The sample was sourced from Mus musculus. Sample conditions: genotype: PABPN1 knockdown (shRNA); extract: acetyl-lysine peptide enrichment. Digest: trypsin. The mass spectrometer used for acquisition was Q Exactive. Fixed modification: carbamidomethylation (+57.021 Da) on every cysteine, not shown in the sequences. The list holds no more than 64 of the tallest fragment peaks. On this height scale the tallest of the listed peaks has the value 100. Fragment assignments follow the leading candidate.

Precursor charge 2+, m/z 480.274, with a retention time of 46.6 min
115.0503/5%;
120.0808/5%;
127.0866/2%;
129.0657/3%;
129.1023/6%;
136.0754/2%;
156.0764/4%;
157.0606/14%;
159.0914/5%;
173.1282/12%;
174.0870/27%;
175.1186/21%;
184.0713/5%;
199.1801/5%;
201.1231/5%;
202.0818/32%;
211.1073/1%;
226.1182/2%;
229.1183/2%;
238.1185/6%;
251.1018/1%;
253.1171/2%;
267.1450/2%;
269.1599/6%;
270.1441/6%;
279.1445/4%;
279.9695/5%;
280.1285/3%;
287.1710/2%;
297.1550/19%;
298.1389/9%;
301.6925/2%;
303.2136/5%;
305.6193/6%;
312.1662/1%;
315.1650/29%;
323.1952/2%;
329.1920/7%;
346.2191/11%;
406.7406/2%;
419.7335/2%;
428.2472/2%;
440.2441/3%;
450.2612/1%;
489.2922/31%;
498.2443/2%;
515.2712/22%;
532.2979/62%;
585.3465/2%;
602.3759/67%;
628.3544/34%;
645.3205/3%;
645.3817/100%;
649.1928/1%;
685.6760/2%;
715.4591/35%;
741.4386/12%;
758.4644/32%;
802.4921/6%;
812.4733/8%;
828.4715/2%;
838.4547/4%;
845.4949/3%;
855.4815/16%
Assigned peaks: y1+ 175.1186, y2+ 346.2191, y3+ 532.2979, y4+ 645.3817, y4++ 323.1952, y5+ 758.4644, y6+ 845.4949, b2+ 202.0818, b3+ 315.1650, b4+ 428.2472, y2-NH3+ 329.1920, y3-NH3+ 515.2712, y4-NH3+ 628.3544, y5-NH3+ 741.4386, y6-NH3+ 828.4715, b2-H2O+ 184.0713, b3-H2O+ 297.1550, b3-NH3+ 298.1389, a2+ 174.0870, a3+ 287.1710, int SL-CO 173.1282, int SL 201.1231, W immonium 159.0914
Suggested sequence: NSLLWK[+43.0058]R
Match probability: 90%
Modifications: carbamylation on K6
Formula: C43H70N14O11
Theoretical neutral mass: 958.5348 Da
Share of listed intensity explained: 62%
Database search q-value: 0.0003
Source protein: Titin (Ttn, A2ASS6)
Residues: 22007-22013
Protein's organism: Mus musculus
Residues whose order the peaks leave open: none